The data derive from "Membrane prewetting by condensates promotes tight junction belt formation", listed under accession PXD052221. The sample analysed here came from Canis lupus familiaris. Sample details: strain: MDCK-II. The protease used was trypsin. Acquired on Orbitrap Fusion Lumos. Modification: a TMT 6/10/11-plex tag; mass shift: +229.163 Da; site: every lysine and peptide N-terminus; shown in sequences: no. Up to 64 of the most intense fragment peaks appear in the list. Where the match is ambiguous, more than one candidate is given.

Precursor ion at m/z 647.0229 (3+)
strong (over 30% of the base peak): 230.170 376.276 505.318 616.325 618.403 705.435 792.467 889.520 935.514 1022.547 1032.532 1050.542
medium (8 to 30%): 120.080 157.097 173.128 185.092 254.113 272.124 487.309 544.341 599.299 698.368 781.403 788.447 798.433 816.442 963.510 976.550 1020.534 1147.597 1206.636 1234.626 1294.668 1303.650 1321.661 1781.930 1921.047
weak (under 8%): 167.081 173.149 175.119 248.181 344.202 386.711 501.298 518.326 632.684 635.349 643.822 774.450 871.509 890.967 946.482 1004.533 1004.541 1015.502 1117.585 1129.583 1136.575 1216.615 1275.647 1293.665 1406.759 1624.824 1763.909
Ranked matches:
#1 DRDVTFSPSSIEK | 99%
Monoisotopic mass: 1938.0464 Da; Explained intensity: 85%; Bonds covered: 10 of 12; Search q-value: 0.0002; Taxon: Canis lupus; Residues the ladder does not order: D1-R2, V4-T5
Peak assignments: {"505.318": "y2+", "376.276": "y1+", "1022.547": "a7+", "1050.542": "b7+", "792.467": "y5+", "889.520": "y6+", "705.435": "y4+", "230.170": "cleaved tag", "935.514": "a6+", "616.325": "b3+", "1032.532": "b7-H2O+", "618.403": "y3+", "963.510": "b6+", "1234.626": "b9+", "816.442": "b5+", "599.299": "b3-NH3+", "1321.661": "b10+", "1303.650": "b10-H2O+", "798.433": "b5-H2O+", "120.080": "immonium F", "1206.636": "a9+", "976.550": "y7+", "698.368": "b4-NH3+", "185.092": "SP internal", "788.447": "a5+", "254.113": "SPS-H2O internal", "157.097": "SP-CO internal", "1147.597": "b8+", "487.309": "y2-H2O+", "272.124": "SPS internal", "946.482": "b6-NH3+", "1129.583": "b8-H2O+", "1216.615": "b9-H2O+", "774.450": "y5-H2O+", "167.081": "SP-H2O internal", "501.298": "b2+", "871.509": "y6-H2O+", "1293.665": "a10+"}